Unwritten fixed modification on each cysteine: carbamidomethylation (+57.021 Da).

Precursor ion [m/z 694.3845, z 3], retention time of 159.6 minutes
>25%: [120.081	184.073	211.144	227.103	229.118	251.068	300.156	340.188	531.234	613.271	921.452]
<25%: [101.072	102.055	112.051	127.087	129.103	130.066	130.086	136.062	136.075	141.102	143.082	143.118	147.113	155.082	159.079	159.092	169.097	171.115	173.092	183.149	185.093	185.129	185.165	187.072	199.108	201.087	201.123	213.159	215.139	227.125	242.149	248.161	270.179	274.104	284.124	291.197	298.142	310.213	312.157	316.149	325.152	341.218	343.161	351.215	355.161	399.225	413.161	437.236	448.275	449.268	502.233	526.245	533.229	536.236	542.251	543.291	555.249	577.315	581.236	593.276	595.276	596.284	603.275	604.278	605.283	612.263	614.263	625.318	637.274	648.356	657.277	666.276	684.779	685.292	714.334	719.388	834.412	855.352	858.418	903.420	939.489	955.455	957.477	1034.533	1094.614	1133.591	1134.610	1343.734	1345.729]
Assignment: IDAVPEIPLVISDAAESLTK (firm)
Mods: none | Precursor mass error: +0.6 ppm | Explained intensity: 30% | Cleavages seen: 15 of 19 | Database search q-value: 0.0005 | Residues the ladder does not order: I1-D2, P5-E6, P8-L9, S17-L18
Annotation: 102.055 = immonium E, 129.103 = y1-H2O, 130.086 = y1-NH3, 147.113 = y1, 201.123 = a2, 229.118 = b2, 248.161 = y2, 274.104 = internal SDA, 298.142 = internal ISD-H2O, 300.156 = b3, 310.213 = internal PLV, 316.149 = internal ISD, 340.188 = internal PEI, 399.225 = b4, 437.236 = internal PEIP, 448.275 = y4, 577.315 = y5, 625.318 = b6, 648.356 = y6, 719.388 = y7, 834.412 = y8, 921.452 = y9, 1034.533 = y10, 1133.591 = y11, 1343.734 = y13

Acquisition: The material is from Chlorella vulgaris. The proteins were cleaved with trypsin. Fragmentation by HCD; spectra measured on Q Exactive.